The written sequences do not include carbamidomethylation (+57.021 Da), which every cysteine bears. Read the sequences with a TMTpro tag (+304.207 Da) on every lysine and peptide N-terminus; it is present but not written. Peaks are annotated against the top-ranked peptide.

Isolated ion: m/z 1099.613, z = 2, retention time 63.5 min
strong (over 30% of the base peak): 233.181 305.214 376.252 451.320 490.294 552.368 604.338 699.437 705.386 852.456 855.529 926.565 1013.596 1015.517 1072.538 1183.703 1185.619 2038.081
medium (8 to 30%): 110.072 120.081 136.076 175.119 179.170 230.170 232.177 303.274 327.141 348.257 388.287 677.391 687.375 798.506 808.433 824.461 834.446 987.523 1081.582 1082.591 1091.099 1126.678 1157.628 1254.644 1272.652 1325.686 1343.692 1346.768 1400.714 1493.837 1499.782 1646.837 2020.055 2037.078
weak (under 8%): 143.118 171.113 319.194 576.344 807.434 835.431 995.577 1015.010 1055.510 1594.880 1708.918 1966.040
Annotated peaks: 451.32: y1 +K | 552.37: y2 +T | 699.44: y3 +F | 798.51: y4 +V | 855.53: y5 +G | 926.57: y6 +A | 1013.60: y7 +S | 1126.68: y8 +L | 1183.70: y9 +G | 1346.77: y10 +Y | 1493.84: y11 +F | 1594.88: y12 +T | 1708.92: y13 +N | 376.25: b1 +A | 490.29: b2 +N | 604.34: b3 +N | 705.39: b4 +T | 852.46: b5 +F | 1015.52: b6 +Y | 1072.54: b7 +G | 1185.62: b8 +L | 1272.65: b9 +S | 1343.69: b10 +A | 1400.71: b11 +G | 1499.78: b12 +V | 1646.84: b13 +F | 995.58: y7-H2O | 687.38: b4-H2O | 834.45: b5-H2O | 835.43: b5-NH3 | 1055.51: b7-NH3 | 1254.64: b9-H2O | 1325.69: b10-H2O | 348.26: a1 | 576.34: a3 | 677.39: a4 | 824.46: a5 | 987.52: a6 | 1157.63: a8 | 1091.10: precursor-NH3^2 | 143.12: internal GL-CO | 171.11: internal GL | 120.08: imm. F | 136.08: imm. Y | 305.21: cleaved tag
Leading candidate: ANNTFYGLSAGVFTK, almost certain, 99%
Mods: only the fixed ones
Chemical formula: C89[13C]14H158N20[15N]4O28
Matched intensity: 82%
Bond coverage: 14 of 14
Measured neutral mass: 2197.211 Da
Order not shown by the fragments: none

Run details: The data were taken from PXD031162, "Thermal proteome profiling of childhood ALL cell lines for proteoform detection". The origin of the sample is Homo sapiens. Sample conditions: material: cells; health: childhood B cell precursor acute lymphoblastic leukemia; extract: soluble protein after heat treatment; fraction: 55. Enzymatic digestion was performed using trypsin. Instrument used: Q Exactive HF. Fragmentation used: HCD.